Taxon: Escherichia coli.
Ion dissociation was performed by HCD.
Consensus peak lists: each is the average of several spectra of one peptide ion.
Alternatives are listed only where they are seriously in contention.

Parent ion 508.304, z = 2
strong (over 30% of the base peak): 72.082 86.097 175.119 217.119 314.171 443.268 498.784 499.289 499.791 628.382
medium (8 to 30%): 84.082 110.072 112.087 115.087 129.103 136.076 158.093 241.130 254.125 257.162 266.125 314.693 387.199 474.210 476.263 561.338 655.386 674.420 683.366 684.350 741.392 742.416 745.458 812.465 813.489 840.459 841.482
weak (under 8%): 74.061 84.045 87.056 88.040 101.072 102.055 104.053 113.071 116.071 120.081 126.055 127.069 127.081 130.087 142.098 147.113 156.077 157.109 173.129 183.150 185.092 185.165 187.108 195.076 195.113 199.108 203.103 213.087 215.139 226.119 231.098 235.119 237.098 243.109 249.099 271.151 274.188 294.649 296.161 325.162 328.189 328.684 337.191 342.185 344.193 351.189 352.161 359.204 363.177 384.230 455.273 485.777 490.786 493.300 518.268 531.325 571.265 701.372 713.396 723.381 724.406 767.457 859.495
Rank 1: NRAISLSVR
Confidence: 0.99
PTMs: none; Monoisotopic mass: 1014.5934 Da; Backbone bonds with an ion: 6 of 8; Source protein: Small ribosomal subunit protein bS1 (rpsA, P0AG67); Species: Escherichia coli; Order not shown by the fragments: N1-R2, S5-L6
Identified fragments:
  72.082 imm(V)
  86.097 imm(L/I)
  87.056 a1
  112.087 imm(R-NH3)
  157.109 y1-H2O
  158.093 y1-NH3
  175.119 y1
  254.125 b2-NH3
  257.162 y2-NH3
  271.151 b2
  274.188 y2
  325.162 b3-NH3
  342.185 b3
  344.193 y3-NH3
  455.273 b4
  499.791 precursor-NH3 2+
  561.338 y5
  655.386 b6
  674.420 y6
  724.406 b7-H2O
  742.416 b7
  745.458 y7
  813.489 a8
  841.482 b8